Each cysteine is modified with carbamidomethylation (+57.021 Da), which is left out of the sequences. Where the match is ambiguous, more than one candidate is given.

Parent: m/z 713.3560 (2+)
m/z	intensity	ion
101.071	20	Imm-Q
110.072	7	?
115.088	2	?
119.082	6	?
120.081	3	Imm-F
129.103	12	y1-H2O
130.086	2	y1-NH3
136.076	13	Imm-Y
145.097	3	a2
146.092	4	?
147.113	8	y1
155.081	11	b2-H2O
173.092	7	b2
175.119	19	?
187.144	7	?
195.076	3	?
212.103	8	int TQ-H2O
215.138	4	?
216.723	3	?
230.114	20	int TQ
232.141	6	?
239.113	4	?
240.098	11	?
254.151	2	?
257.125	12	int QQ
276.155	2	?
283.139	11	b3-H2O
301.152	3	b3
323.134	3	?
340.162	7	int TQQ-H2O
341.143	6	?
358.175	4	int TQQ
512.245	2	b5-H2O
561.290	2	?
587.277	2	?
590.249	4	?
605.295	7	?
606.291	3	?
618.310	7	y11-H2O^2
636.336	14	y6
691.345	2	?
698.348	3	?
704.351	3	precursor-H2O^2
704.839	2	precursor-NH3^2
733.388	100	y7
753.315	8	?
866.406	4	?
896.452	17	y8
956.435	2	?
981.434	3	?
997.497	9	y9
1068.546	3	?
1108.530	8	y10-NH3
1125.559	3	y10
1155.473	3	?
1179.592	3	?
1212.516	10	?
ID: ATQQTYPPGSTFK, 99%
Calculated monoisotopic mass: 1424.6936 Da
Share of listed intensity explained: 68%
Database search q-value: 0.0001
Taxon: Frankia alni
Order not fixed by the main ion series: A1-T2, P8-F12

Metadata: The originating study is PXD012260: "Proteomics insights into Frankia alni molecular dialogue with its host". The sample originates from Frankia alni ACN14a. Conditions of this sample: strain: ACN14a. The protease used was trypsin. The data come from Q Exactive.